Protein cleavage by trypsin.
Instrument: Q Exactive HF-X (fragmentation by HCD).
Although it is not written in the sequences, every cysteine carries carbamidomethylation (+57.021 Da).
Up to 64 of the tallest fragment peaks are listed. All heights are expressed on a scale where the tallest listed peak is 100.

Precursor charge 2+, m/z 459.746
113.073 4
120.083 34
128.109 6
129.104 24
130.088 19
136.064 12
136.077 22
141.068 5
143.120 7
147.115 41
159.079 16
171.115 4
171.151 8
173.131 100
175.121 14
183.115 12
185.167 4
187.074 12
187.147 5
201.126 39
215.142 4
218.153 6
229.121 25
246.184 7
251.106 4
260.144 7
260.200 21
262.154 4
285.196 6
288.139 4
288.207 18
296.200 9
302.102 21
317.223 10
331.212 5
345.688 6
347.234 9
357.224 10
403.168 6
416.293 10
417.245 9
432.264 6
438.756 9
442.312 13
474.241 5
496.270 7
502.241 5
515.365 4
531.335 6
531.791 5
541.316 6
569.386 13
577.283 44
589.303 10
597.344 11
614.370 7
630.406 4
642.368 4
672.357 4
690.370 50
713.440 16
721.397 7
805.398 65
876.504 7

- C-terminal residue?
  Arginine, written R.

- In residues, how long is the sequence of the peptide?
  Length: 7 residues.

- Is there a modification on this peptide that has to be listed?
  None to report.

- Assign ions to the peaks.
  175.121 [y1] | 288.207 [y2] | 577.283 [y4] | 690.370 [y5] | 345.688 [y5^2] | 805.398 [y6] | 229.121 [b2] | 502.241 [b4] | 672.357 [y5-H2O] | 201.126 [a2] | 474.241 [a4] | 403.168 [int ICE]

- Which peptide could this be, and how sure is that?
  IDICEIR (almost certain)